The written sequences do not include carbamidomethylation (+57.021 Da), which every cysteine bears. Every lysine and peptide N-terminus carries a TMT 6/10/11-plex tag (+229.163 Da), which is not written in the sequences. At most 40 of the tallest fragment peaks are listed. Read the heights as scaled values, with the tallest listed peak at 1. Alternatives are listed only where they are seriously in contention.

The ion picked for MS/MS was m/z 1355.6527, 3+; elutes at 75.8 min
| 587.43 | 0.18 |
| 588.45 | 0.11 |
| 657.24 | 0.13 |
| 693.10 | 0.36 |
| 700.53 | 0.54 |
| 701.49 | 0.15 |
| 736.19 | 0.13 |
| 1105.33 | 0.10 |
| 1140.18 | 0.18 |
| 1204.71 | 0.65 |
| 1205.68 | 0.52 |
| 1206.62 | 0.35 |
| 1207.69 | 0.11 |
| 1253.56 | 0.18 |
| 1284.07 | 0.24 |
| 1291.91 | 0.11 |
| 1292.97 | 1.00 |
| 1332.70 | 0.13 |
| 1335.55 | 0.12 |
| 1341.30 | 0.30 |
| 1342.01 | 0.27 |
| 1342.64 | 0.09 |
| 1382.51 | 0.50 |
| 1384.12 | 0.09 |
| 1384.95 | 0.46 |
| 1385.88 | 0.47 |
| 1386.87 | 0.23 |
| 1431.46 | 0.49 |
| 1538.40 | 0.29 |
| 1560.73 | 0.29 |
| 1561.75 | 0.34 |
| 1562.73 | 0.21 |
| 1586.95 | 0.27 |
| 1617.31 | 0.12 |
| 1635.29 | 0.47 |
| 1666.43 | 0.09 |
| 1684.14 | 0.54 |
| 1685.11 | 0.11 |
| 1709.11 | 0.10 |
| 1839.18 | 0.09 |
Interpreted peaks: y15 1560.73 | y24²⁺ 1341.30 | b1 +K 587.43 | b2 +L 700.53 | b9 1384.95 | b9²⁺ 693.10 | b16²⁺ 1105.33 | b18²⁺ +S[Phospho]E 1253.56 | b2 iso1 701.49 | b9 iso1 1385.88 | y15 iso1 1561.75
ID: KLPPPPPQAPPEEENES[Phospho]EPEEPSGVEGAAFQSR, strong
Modified residues: phosphorylation on S17; Precursor mass error: -2.3 ppm; Bond coverage: 5 of 32; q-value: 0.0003; Protein match: Lysine-specific histone demethylase 1A (KDM1A, O60341); Organism: Homo sapiens; Measured neutral mass: 4063.936 Da

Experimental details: Sample from Homo sapiens. Sample details: strain: HEK293T; material: cells; extract: phosphopeptide enrichment (Fe-NTA); fraction: 5. Peptides were generated by digestion with trypsin. The mass spectrometer used was Orbitrap Fusion Lumos, with CID as the fragmentation method. Low-resolution MS/MS; allow 0.5 m/z on fragment masses.